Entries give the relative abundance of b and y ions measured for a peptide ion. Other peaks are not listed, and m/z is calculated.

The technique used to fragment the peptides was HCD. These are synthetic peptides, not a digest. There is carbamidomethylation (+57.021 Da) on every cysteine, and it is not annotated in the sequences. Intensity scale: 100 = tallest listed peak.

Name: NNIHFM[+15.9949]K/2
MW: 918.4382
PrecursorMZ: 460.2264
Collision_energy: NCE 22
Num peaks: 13
147.113 16 y(1)
229.093 78 b(2)
294.148 18 y(2)
342.177 33 b(3)
346.183 6 y(5)^2+
403.205 38 y(6)^2+
441.217 41 y(3)
479.236 24 b(4)
578.276 100 y(4)
626.305 12 b(5)
691.360 63 y(5)
773.340 20 b(6)
805.403 9 y(6)

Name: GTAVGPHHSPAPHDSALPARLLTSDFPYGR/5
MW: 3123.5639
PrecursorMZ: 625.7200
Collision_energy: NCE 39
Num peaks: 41
159.076 31 b(2)
175.119 24 y(1)
230.114 6 b(3)
232.140 9 y(2)
246.632 12 y(4)^2+
329.182 2 b(4)
395.204 18 y(3)
492.257 46 y(4)
507.239 2 b(16)^3+
528.261 6 y(9)^2+
623.807 2 b(13)^2+
639.325 100 y(5)
672.681 14 y(18)^3+
681.321 6 b(14)^2+
698.373 3 y(12)^2+
705.032 12 y(19)^3+
746.899 40 y(13)^2+
754.352 4 y(6)
757.374 3 b(8)
761.062 2 y(21)^3+
790.073 5 y(22)^3+
803.441 11 y(14)^2+
835.759 3 y(23)^3+
838.960 13 y(15)^2+
841.384 7 y(7)
844.406 2 b(9)
881.446 2 y(24)^3+
882.476 47 y(16)^2+
939.989 48 y(17)^2+
942.432 9 y(8)
1008.518 14 y(18)^2+
1012.496 2 b(11)
1055.516 6 y(9)
1057.045 10 y(19)^2+
1092.563 3 y(20)^2+
1141.090 10 y(21)^2+
1142.601 3 b(23)^2+
1168.600 5 y(10)
1184.606 3 y(22)^2+
1186.117 2 b(24)^2+
1475.733 6 b(29)^2+

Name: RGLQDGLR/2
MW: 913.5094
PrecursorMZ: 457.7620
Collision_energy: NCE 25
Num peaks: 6
175.119 25 y(1)
345.224 100 y(3)
570.299 97 b(5)
627.321 11 b(6)
740.405 28 b(7)
758.416 15 y(7)

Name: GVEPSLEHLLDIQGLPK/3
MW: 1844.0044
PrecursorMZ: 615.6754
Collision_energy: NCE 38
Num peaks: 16
147.113 21 y(1)
157.097 43 b(2)
244.166 100 y(2)
286.140 11 b(3)
357.250 4 y(3)
414.271 11 y(4)
542.330 3 y(5)
567.338 5 y(10)^2+
631.859 4 y(11)^2+
655.414 9 y(6)
731.917 8 y(13)^2+
770.441 9 y(7)
780.443 14 y(14)^2+
883.525 15 y(8)
996.609 9 y(9)
1133.668 11 y(10)

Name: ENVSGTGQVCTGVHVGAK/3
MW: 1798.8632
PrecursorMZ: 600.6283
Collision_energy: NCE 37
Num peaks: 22
147.113 18 y(1)
218.150 9 y(2)
244.093 74 b(2)
256.153 5 y(5)^2+
275.171 44 y(3)
343.161 8 b(3)
374.240 35 y(4)
384.722 3 y(8)^2+
464.737 10 y(9)^2+
511.299 52 y(5)
514.271 5 y(10)^2+
606.811 5 y(12)^2+
610.367 10 y(6)
667.389 45 y(7)
685.846 3 y(14)^2+
729.362 8 y(15)^2+
768.436 56 y(8)
773.342 2 b(8)
928.467 100 y(9)
1027.535 55 y(10)
1155.594 5 y(11)
1212.615 10 y(12)